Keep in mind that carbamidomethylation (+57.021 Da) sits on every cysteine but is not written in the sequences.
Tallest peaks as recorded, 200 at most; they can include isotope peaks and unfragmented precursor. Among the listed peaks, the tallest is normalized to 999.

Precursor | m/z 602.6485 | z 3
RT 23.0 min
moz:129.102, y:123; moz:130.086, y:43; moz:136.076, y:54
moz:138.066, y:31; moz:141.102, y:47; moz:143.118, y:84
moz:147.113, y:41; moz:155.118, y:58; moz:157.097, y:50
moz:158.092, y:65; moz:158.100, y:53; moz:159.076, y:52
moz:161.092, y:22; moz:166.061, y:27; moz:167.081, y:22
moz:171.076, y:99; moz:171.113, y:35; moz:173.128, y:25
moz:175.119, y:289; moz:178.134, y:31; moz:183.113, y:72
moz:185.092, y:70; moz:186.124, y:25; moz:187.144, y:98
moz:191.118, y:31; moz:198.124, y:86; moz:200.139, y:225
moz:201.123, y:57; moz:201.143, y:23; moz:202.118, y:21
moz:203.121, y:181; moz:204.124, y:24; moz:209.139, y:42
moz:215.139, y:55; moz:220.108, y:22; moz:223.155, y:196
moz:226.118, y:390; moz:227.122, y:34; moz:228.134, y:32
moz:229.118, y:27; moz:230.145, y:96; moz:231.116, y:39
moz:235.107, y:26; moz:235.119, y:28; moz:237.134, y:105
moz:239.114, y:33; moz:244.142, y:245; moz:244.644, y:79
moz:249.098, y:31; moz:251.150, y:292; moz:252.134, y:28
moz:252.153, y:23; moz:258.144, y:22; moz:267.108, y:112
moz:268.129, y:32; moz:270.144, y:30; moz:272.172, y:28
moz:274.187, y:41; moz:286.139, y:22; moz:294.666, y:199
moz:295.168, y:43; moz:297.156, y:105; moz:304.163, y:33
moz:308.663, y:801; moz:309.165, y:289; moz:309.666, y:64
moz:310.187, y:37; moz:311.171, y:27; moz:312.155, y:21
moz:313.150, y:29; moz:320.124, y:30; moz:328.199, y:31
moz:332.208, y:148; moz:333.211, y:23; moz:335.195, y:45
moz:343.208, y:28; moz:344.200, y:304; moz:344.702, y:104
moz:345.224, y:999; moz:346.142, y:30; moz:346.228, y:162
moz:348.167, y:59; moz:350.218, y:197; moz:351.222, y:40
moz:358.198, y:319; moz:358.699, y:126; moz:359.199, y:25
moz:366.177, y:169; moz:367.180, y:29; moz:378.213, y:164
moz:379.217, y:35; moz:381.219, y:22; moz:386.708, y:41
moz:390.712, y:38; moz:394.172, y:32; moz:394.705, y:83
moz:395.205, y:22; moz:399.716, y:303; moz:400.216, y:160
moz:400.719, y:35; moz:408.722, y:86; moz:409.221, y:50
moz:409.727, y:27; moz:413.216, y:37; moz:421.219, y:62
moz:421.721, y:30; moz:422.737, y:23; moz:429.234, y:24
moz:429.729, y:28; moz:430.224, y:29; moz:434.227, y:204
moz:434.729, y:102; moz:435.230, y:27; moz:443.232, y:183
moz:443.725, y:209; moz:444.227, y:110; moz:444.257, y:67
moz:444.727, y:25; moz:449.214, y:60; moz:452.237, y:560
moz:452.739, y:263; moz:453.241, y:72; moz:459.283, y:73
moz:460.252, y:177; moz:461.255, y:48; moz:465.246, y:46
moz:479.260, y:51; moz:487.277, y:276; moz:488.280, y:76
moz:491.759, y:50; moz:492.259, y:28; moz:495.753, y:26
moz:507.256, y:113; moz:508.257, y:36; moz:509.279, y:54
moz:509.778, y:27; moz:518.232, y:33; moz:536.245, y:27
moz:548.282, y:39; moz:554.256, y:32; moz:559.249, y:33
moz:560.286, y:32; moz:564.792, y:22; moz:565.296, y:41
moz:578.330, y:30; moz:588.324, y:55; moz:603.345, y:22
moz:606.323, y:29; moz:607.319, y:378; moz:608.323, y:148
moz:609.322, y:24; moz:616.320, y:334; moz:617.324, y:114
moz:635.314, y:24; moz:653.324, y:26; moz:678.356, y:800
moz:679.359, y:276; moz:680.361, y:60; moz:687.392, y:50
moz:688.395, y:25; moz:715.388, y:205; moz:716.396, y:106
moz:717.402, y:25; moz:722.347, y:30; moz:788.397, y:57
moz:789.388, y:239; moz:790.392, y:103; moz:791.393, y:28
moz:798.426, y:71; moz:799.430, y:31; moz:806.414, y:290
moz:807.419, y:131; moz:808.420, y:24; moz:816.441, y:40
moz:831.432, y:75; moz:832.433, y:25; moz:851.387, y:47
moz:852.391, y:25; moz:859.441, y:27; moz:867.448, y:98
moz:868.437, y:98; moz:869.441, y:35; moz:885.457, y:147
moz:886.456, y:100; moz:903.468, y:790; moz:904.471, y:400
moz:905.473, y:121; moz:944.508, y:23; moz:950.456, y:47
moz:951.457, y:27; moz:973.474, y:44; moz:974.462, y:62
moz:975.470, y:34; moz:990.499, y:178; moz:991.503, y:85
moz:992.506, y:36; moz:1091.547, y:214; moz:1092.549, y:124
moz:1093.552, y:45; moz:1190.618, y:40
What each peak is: 143.118 = GL-28 internal, 157.097 = SP-28 internal, 158.092 = y_1-17, 167.081 = SP-18 internal, 171.113 = GL internal, 173.128 = VT-28 internal, 175.119 = y_1, 183.113 = VT-18 internal, 185.092 = SP internal, 198.124 = PQ-28 internal, 201.123 = VT internal, 209.139 = VH-28 internal, 223.155 = a_2, 226.118 = PQ internal, 227.122 = PQ internal iso1, 229.118 = EV internal, 237.134 = VH internal, 239.114 = HE-28 internal, 244.142 = b_4^2+, 244.644 = b_4^2+ iso1, 249.098 = HE-18 internal, 251.150 = b_2, 252.153 = b_2 iso1, 267.108 = HE internal, 268.129 = TSP-18 internal, 286.139 = TSP internal, 297.156 = PQA internal, 304.163 = y_5^2+, 308.663 = b_5^2+, 309.165 = b_5^2+ iso1, 309.666 = b_5^2+ iso2, 313.150 = SPQ internal, 320.124 = FDG internal, 328.199 = y_3-17, 332.208 = b_3-18, 333.211 = b_3-18 iso1, 345.224 = y_3, 346.228 = y_3 iso1, 348.167 = VHE-18 internal, 350.218 = b_3, 351.222 = b_3 iso1, 358.198 = b_6^2+, 358.699 = b_6^2+ iso1, 359.199 = b_6^2+ iso2, 366.177 = VHE internal, 367.180 = VHE internal iso1, 394.705 = y_7-18^2+, 395.205 = y_7-18^2+ iso1, 399.716 = b_7-18^2+, 400.216 = b_7-18^2+ iso1, 400.719 = b_7-18^2+ iso2, 408.722 = b_7^2+, 409.221 = b_7^2+ iso1, 409.727 = b_7^2+ iso2, 443.725 = y_8-17^2+, 444.227 = PQAF internal, 452.237 = b_8^2+, 452.739 = b_8^2+ iso1, 453.241 = b_8^2+ iso2, 459.283 = a_4, 460.252 = y_4, 461.255 = y_4 iso1, 465.246 = VHEV internal, 479.260 = LVHE internal, 487.277 = b_4, 488.280 = b_4 iso1, 491.759 = b_9-18^2+, 492.259 = b_9-18^2+ iso1, 495.753 = y_9^2+, 559.249 = PQAFD internal, 564.792 = b_10^2+, 588.324 = a_5, 607.319 = y_5, 608.323 = y_5 iso1, 609.322 = y_5 iso2, 616.320 = b_5, 617.324 = b_5 iso1, 678.356 = y_6, 679.359 = y_6 iso1, 680.361 = y_6 iso2, 687.392 = a_6, 688.395 = a_6 iso1, 715.388 = b_6, 716.396 = b_6 iso1, 717.402 = b_6 iso2, 722.347 = b_13-18^2+, 788.397 = y_7-18, 789.388 = y_7-17, 790.392 = y_7-17 iso1, 791.393 = y_7-17 iso2, 798.426 = b_7-18, 799.430 = b_7-18 iso1, 806.414 = y_7, 807.419 = y_7 iso1, 808.420 = y_7 iso2, 816.441 = b_7, 885.457 = b_8-18, 886.456 = b_8-18 iso1, 903.468 = b_8, 904.471 = b_8 iso1, 905.473 = b_8 iso2, 973.474 = y_9-17, 990.499 = y_9, 991.503 = y_9 iso1, 992.506 = y_9 iso2, 1091.547 = y_10, 1092.549 = y_10 iso1, 1093.552 = y_10 iso2, 1190.618 = y_11
Peptide matches:
- HLVHEVTSPQAFDGLR, probability 0.99
Mods: none
Monoisotopic mass: 1804.9220 Da
Bond coverage: 13 of 15
Protein match: 3-isopropylmalate dehydratase large subunit (leuC, B6ELJ8)
Organism: Aliivibrio salmonicida
Measured neutral mass: 1804.924 Da
Order taken from the database: H1-L2, G14-L15

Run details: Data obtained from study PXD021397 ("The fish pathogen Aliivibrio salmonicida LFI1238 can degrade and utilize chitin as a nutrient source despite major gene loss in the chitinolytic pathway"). Material from Aliivibrio salmonicida LFI1238 was analysed. Sample conditions: strain: LFI1238; medium: minimal medium with 1% beta-chitin as sole carbon source; time: mid-exponential phase. Enzymatic digestion was performed using trypsin. Fragmentation was carried out by HCD, with Q Exactive as the instrument.